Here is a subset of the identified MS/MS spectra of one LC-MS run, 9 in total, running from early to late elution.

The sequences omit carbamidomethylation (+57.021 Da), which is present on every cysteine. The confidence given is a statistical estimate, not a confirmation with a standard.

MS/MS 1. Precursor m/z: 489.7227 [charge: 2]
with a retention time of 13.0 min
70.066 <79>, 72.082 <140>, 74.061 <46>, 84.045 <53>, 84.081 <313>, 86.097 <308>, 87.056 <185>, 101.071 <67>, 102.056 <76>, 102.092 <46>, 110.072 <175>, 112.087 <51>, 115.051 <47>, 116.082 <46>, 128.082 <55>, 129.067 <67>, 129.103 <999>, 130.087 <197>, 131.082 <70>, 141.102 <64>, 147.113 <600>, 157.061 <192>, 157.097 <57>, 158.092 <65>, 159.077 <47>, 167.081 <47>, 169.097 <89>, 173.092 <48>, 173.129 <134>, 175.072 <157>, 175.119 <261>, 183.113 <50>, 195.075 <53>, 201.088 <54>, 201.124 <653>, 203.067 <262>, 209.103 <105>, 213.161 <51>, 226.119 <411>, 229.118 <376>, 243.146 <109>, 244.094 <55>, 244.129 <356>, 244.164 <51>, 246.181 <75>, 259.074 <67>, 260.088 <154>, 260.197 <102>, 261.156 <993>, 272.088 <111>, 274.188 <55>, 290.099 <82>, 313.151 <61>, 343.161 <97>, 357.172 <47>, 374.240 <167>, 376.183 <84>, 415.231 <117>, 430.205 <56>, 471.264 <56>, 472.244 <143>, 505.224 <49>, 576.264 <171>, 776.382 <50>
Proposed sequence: SDSLAEDNK
Chance of being right: 99%
Competing matches: nothing close
Elemental formula: C38H63N11O19; Error: +0.7 ppm; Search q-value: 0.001; Organism: Caenorhabditis elegans
Matched peaks:
84.045,immonium E-H2O
84.081,immonium K-NH3
86.097,immonium L/I
87.056,immonium N
102.056,immonium E
129.103,y1-H2O
130.087,y1-NH3
147.113,y1
175.072,a2
203.067,b2
243.146,y2-H2O
244.129,y2-NH3
261.156,y2
272.088,b3-H2O
290.099,b3
376.183,y3
505.224,y4
576.264,y5
776.382,y7

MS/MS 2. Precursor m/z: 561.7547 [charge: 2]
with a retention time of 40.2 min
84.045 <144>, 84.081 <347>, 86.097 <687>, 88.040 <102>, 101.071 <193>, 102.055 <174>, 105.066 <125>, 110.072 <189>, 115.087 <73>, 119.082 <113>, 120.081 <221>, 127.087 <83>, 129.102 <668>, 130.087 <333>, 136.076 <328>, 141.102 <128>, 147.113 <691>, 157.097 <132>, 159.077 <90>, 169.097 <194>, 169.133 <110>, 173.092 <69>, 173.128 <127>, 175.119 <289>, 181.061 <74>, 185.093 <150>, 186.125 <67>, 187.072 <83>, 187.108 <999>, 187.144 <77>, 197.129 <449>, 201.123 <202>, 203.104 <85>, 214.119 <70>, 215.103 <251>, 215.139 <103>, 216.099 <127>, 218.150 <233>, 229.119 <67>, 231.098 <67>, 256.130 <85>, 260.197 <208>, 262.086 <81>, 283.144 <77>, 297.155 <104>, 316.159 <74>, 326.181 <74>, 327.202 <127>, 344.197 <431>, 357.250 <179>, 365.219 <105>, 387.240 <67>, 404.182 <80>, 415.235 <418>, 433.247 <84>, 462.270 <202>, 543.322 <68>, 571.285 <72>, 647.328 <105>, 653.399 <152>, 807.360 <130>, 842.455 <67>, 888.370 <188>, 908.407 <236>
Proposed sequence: DVTCEEEIK
Chance of being right: 99%
Competing matches: nothing close
Elemental formula: C45H75N11O20S; Error: +3.4 ppm; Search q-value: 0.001; Organism: Caenorhabditis elegans
Matched peaks:
84.045,immonium E-H2O
84.081,immonium K-NH3
86.097,immonium L/I
88.040,a1
102.055,immonium E
129.102,y1-H2O
130.087,y1-NH3
147.113,y1
187.108,a2
215.103,b2
260.197,y2
404.182,y6^2
647.328,y5
807.360,y6
908.407,y7
Probably mixed in: VREADSDDAAPAQPLK (3+, m/z 561.62): y3 357.250, b5 571.285, y6 653.399, b8 888.370

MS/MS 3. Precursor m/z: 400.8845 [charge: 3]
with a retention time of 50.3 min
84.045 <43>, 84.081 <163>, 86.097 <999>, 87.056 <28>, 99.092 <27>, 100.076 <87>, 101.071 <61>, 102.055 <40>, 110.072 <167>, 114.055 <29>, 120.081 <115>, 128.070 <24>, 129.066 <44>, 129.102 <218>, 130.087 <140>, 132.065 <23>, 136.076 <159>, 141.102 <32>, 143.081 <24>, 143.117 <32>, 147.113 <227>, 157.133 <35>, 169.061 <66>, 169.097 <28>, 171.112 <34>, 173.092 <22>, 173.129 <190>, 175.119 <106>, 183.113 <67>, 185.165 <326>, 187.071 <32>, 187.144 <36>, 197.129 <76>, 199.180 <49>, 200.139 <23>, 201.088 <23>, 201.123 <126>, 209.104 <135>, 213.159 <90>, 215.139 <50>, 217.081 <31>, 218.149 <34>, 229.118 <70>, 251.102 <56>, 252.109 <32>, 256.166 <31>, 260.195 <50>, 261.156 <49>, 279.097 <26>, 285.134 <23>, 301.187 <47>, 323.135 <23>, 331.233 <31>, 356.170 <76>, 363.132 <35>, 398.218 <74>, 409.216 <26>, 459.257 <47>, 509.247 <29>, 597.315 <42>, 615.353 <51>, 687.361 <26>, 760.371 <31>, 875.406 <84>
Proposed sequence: LVIDYAQHNK
Chance of being right: 99%
Competing matches: nothing close
Elemental formula: C54H85N15O16; Error: +1.5 ppm; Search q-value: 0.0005; Organism: Caenorhabditis elegans
Matched peaks:
84.045,immonium Q-NH3
84.081,immonium K-NH3
86.097,immonium L/I
87.056,immonium N
101.071,immonium Q
110.072,immonium H
129.102,y1-H2O
130.087,y1-NH3
136.076,immonium Y
147.113,y1
185.165,a2
201.123,int(ID-CO)
213.159,b2
229.118,int(ID)
251.102,int(DY-CO)
252.109,int(HN)
261.156,y2
279.097,int(DY)
398.218,y3
509.247,y4-NH3
597.315,y5
760.371,y6
875.406,y7

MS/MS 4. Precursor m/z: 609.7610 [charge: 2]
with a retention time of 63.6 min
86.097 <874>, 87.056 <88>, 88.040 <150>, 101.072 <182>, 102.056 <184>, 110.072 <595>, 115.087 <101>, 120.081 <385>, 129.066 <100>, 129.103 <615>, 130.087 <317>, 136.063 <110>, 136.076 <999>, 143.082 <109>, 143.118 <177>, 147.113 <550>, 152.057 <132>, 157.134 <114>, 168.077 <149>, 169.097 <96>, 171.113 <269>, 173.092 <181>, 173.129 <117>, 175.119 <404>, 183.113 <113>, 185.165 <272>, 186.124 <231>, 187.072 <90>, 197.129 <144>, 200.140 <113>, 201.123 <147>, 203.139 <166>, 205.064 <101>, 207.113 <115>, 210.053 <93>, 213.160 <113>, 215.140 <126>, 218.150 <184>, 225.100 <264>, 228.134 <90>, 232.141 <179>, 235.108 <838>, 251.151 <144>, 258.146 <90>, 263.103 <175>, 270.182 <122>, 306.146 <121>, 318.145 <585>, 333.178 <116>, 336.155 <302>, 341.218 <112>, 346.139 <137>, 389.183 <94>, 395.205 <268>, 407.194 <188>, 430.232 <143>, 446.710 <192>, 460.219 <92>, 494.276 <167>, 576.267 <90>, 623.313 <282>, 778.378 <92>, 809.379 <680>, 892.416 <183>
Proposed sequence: DFM(ox)GEEVYGR
Chance of being right: 99%
Competing matches: nothing close
Elemental formula: C52H75N13O19S; Error: +4.2 ppm; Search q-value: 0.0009; Organism: Caenorhabditis elegans
Matched peaks:
88.040,a1
102.056,immonium E
120.081,immonium F
136.076,immonium Y
175.119,y1
232.141,y2
235.108,a2
263.103,b2
346.139,b3-CH4SO
395.205,y3
494.276,y4
623.313,y5
809.379,y7
892.416,y8-CH4SO

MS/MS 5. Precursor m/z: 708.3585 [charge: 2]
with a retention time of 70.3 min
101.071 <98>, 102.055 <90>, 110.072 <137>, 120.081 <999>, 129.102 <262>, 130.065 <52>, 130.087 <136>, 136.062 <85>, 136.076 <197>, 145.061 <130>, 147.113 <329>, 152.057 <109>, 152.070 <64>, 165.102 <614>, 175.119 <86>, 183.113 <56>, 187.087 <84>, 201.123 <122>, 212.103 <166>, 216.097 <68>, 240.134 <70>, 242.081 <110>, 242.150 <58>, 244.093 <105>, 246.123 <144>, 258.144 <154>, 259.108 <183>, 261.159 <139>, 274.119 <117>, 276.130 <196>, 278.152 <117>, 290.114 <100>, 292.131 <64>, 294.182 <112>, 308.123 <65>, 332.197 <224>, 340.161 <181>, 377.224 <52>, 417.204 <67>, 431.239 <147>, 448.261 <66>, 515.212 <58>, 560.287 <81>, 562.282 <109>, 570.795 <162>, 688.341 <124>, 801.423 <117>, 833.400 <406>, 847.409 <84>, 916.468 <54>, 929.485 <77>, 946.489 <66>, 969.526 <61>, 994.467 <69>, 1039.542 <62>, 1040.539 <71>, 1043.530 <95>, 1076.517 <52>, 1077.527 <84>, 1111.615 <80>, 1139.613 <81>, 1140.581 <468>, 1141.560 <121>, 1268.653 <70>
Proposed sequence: FQPNQIQEHFK
Chance of being right: 99%
Competing matches: nothing close
Elemental formula: C65H94N18O18; Error: +2.2 ppm; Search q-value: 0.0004; Organism: Caenorhabditis elegans
Matched peaks:
101.071,immonium Q
102.055,immonium E
110.072,immonium H
120.081,immonium F
129.102,y1-H2O
130.087,y1-NH3
147.113,y1
259.108,b2-NH3
276.130,b2
294.182,y2
340.161,int(QPN)
431.239,y3
560.287,y4
562.282,y9-NH3^2
570.795,y9^2
688.341,y5
801.423,y6
929.485,y7
1043.530,y8
1140.581,y9
1268.653,y10

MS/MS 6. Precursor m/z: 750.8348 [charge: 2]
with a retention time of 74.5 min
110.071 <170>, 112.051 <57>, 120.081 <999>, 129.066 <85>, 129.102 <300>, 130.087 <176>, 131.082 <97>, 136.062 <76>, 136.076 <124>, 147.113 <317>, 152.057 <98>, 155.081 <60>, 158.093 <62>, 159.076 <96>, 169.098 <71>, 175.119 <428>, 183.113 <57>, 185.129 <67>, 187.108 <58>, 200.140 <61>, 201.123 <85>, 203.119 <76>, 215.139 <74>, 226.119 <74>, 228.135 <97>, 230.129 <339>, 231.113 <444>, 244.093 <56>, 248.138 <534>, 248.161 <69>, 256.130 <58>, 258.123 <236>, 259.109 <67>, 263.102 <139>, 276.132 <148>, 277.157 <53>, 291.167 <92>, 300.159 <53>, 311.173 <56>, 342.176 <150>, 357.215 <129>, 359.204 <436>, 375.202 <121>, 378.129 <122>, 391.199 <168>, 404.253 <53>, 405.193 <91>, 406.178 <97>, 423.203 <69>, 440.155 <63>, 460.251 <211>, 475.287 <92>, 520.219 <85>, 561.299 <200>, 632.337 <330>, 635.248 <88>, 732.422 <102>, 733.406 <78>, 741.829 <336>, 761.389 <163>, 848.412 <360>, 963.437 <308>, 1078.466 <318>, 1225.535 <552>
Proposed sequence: QFFDDSEATTPSR
Chance of being right: 99%
Competing matches: nothing close
Elemental formula: C64H93N17O25; Error: +1.5 ppm; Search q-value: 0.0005; Organism: Caenorhabditis elegans
Matched peaks:
120.081,immonium F
158.093,y1-NH3
175.119,y1
248.138,a2
258.123,b2-H2O
259.109,b2-NH3
263.102,int(FD)
276.132,b2
342.176,y3-NH3
359.204,y3
378.129,int(FDD)
405.193,b3-H2O
406.178,b3-NH3
423.203,b3
460.251,y4
520.219,b4-H2O
561.299,y5
632.337,y6
635.248,b5-H2O
741.829,parent-H2O^2
848.412,y8
963.437,y9
1078.466,y10
1225.535,y11

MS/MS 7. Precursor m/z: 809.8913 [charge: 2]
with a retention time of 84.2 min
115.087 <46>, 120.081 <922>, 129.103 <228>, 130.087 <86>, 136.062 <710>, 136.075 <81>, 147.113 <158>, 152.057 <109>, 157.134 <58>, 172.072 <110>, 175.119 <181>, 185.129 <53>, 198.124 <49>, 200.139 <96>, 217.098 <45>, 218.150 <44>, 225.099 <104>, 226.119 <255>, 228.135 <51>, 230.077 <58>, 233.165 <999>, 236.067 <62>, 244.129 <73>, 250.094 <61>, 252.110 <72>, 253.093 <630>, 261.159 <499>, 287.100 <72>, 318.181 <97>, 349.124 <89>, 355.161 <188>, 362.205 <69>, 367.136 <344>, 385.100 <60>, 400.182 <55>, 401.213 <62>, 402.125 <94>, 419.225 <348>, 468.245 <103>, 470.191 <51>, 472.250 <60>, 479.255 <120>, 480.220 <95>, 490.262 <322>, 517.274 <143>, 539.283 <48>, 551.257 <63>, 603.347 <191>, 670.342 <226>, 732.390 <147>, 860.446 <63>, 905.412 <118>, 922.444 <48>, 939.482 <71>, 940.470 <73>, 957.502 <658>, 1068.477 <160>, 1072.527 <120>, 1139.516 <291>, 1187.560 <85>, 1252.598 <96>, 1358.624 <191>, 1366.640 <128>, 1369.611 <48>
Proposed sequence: FLGNDDPQELAGTNK
Chance of being right: 99%
Competing matches: nothing close
Elemental formula: C69H107N19O26; Error: +2.8 ppm; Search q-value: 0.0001; Organism: Caenorhabditis elegans
Matched peaks:
120.081,immonium F
129.103,y1-H2O
130.087,y1-NH3
147.113,y1
157.134,int(LA-CO)
172.072,int(GN)
185.129,int(LA)
198.124,int(PQ-CO)
226.119,int(PQ)
230.077,int(ND)
233.165,a2
244.129,y2-NH3
261.159,b2
287.100,int(GND)
318.181,b3
355.161,int(PQE)
362.205,y3
400.182,int(LGND)
401.213,y4-H2O
402.125,int(GNDD)
419.225,y4
468.245,int(PQEL)
470.191,int(DPQE)
472.250,y5-H2O
479.255,y9^2
490.262,y5
539.283,int(PQELA)
603.347,y6
732.390,y7
860.446,y8
939.482,y9-H2O
940.470,y9-NH3
957.502,y9
1072.527,y10
1187.560,y11
1358.624,b13

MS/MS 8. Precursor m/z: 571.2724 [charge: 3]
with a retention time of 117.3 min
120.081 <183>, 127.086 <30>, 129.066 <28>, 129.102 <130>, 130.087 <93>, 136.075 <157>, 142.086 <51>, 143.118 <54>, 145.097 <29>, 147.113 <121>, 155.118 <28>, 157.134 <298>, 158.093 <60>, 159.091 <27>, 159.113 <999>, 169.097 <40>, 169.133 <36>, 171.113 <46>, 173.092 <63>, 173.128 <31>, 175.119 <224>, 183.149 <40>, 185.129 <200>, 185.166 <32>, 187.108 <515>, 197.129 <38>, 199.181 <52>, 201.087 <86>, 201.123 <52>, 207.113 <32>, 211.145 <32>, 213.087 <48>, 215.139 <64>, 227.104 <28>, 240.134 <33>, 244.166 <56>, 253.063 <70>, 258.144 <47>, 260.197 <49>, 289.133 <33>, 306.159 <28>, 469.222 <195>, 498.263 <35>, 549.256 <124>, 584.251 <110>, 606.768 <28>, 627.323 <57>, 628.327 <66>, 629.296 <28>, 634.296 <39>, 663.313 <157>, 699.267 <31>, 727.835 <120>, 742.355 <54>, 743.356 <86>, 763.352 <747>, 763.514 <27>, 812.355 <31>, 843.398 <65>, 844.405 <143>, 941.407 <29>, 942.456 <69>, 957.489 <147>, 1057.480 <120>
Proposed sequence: SVAELDRELDDYMR
Chance of being right: 99%
Competing matches: nothing close
Elemental formula: C71H114N20O27S; Error: +4.1 ppm; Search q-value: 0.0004; Organism: Caenorhabditis elegans
Matched peaks:
136.075,immonium Y
143.118,int(VA-CO)
158.093,y1-NH3
159.113,a2
169.097,b2-H2O
171.113,int(VA)
173.092,int(AE-CO)
175.119,y1
187.108,b2
201.087,int(AE)
240.134,b3-H2O
258.144,b3
289.133,y2-NH3
306.159,y2
469.222,y3
498.263,b9-H2O^2
549.256,y8^2
584.251,y4
606.768,y9^2
663.313,y10^2
699.267,y5
727.835,y11^2
763.352,y12^2
812.355,y6
941.407,y7

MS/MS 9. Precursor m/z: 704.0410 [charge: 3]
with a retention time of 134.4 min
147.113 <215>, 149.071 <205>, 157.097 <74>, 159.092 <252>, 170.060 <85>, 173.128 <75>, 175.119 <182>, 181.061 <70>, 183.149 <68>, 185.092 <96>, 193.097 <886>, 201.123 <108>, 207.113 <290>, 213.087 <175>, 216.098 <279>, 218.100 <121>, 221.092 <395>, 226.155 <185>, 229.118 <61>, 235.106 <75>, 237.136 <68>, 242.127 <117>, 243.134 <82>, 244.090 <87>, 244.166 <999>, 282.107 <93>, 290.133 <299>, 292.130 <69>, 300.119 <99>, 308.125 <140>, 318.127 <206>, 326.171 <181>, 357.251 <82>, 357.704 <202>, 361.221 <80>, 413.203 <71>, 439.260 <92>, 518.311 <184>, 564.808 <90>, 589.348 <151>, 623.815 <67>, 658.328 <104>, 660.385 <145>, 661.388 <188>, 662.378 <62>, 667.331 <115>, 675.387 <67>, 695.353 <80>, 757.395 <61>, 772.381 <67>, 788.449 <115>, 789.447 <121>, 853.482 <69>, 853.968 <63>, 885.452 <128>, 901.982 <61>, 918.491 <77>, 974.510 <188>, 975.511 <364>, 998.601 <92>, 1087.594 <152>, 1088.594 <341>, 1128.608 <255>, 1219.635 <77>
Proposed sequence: GYSPDLIVHPGMTANSIIPK
Chance of being right: 90%
Competing matches: nothing close
Elemental formula: C95H152N24O28S; Error: +3.9 ppm; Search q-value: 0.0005; Organism: Caenorhabditis elegans
Matched peaks:
147.113,y1
193.097,a2
221.092,b2
226.155,y2-H2O
244.166,y2
282.107,int(SPD-H2O)
300.119,int(SPD)
308.125,b3
326.171,int(PDL)
357.251,y3
413.203,int(SPDL)
564.808,y11^2
675.387,int(PDLIVH)
1128.608,y11
Probably mixed in: WMLGEQAAPVFR (2+, m/z 702.86): y1 175.119, b2 318.127, y4 518.311, y5 589.348, y6 660.385, y9 974.510, y10 1087.594

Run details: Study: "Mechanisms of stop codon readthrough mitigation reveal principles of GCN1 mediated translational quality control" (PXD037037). The study covers Caenorhabditis elegans and Homo sapiens. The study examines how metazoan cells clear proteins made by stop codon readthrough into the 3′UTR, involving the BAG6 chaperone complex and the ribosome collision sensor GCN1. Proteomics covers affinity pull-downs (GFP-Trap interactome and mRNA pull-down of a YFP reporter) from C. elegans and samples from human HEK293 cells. Proteolytic enzyme: trypsin. The instrument in this experiment was Q Exactive HF; ions were fragmented by HCD.